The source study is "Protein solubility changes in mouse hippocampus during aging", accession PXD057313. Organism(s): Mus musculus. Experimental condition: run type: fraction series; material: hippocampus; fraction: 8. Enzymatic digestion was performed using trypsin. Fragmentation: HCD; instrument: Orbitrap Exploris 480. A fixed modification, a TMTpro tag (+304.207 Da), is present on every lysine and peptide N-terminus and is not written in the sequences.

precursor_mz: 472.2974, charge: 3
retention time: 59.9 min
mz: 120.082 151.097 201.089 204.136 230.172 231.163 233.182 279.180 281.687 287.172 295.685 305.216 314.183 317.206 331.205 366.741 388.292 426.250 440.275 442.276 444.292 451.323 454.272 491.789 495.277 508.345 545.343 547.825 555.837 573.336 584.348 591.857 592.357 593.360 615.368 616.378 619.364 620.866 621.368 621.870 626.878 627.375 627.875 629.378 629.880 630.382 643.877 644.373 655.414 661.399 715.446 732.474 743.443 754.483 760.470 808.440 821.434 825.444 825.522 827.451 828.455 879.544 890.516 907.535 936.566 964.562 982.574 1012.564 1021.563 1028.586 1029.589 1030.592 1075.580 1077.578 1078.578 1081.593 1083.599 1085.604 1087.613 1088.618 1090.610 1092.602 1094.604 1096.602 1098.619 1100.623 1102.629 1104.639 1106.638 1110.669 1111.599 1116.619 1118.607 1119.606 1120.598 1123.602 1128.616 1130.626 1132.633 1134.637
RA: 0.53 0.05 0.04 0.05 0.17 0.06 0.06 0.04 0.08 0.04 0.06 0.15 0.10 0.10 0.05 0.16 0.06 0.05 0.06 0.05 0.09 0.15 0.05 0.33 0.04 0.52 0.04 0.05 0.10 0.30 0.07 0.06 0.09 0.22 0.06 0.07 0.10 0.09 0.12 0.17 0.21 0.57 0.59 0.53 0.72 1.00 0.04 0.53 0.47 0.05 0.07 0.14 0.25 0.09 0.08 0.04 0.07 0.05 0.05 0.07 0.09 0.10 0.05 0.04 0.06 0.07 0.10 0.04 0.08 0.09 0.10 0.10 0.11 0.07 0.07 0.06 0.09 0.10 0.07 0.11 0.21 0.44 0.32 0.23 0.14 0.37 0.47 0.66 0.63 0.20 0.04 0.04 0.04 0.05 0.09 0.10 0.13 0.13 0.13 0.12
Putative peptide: REAVFGK
Confidence: very high, 99%
Mods: only the fixed ones
Formula: C52[13C]14H109N13[15N]4O16
Share of listed intensity explained: 24%
Source protein: Plasma membrane calcium-transporting ATPase 1 (Atp2b1, G5E829)
Position in protein: 81-87
Organism: Mus musculus
Measured neutral mass: 1413.870 Da
Residues whose order the peaks leave open: none
Labelled peaks: 451.323 (y1); 508.345 (y2); 655.414 (y3); 754.483 (y4); 825.522 (y5); 231.163 (b1^2); 295.685 (b2^2); 661.399 (b3); 331.205 (b3^2); 760.470 (b4); 907.535 (b5); 454.272 (b5^2); 964.562 (b6); 573.336 (b2-NH3); 287.172 (b2-NH3^2); 644.373 (b3-NH3); 743.443 (b4-NH3); 890.516 (b5-NH3); 732.474 (a4); 879.544 (a5); 936.566 (a6); 120.082 (Imm-F); 305.216 (whole tag)